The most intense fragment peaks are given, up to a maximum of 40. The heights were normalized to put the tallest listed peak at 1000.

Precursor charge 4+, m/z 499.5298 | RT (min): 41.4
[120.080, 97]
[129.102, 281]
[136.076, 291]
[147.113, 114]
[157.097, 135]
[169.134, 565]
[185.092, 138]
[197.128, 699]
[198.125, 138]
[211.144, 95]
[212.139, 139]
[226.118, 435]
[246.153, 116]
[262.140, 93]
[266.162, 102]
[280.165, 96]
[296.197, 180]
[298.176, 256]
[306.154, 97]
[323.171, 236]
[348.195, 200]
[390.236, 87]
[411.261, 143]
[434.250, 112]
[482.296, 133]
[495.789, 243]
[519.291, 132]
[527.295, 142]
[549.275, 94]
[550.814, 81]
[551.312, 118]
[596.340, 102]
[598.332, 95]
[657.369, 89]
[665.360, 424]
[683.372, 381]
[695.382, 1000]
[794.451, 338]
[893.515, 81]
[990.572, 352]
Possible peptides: {"SPLLAGGSPPQPVVPAHKDK": 0.99}
Molecular formula: C90H147N25O26
Theoretical neutral mass: 1994.0949 Da
Precursor mass error: -2.4 ppm
Intensity explained: 92%
Bonds covered: 15 of 19
Protein: Nucleoporin NUP35 (NUP35, Q8NFH5)
Protein positions: 66-85
Protein's organism: Homo sapiens
Residues whose order the peaks leave open: S1-P2, P9-Q11
Interpreted peaks:
[120.080, 97] <?>
[129.102, 281] <y1-H2O>
[136.076, 291] <?>
[147.113, 114] <y1>
[157.097, 135] <a2>
[169.134, 565] <int. PV-CO>
[185.092, 138] <b2>
[197.128, 699] <int. PV>
[198.125, 138] <int. PQ-CO>
[211.144, 95] <int. PL>
[212.139, 139] <?>
[226.118, 435] <int. PQ>
[246.153, 116] <?>
[262.140, 93] <y2>
[266.162, 102] <int. HK>
[280.165, 96] <b3-H2O>
[296.197, 180] <int. PVV>
[298.176, 256] <b3>
[306.154, 97] <int. PAH>
[323.171, 236] <int. PPQ>
[348.195, 200] <y6++>
[390.236, 87] <y3>
[411.261, 143] <b4>
[434.250, 112] <int. PAHK>
[482.296, 133] <b5>
[495.789, 243] <y9++>
[519.291, 132] <int. PPQPV>
[527.295, 142] <y4>
[549.275, 94] <int. PAHKD>
[550.814, 81] <y10-H2O++>
[551.312, 118] <y10-NH3++>
[596.340, 102] <b7>
[598.332, 95] <y5>
[657.369, 89] <?>
[665.360, 424] <b8-H2O>
[683.372, 381] <b8>
[695.382, 1000] <y6>
[794.451, 338] <y7>
[893.515, 81] <y8>
[990.572, 352] <y9>

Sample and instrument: Sample organism: Homo sapiens. Recorded for this sample: strain: HEK-293T; material: nuclear extract; extract: mNeonGreen-Trap immunoprecipitation. The protease here was trypsin. Acquisition details: instrument Orbitrap Exploris 480, fragmentation HCD.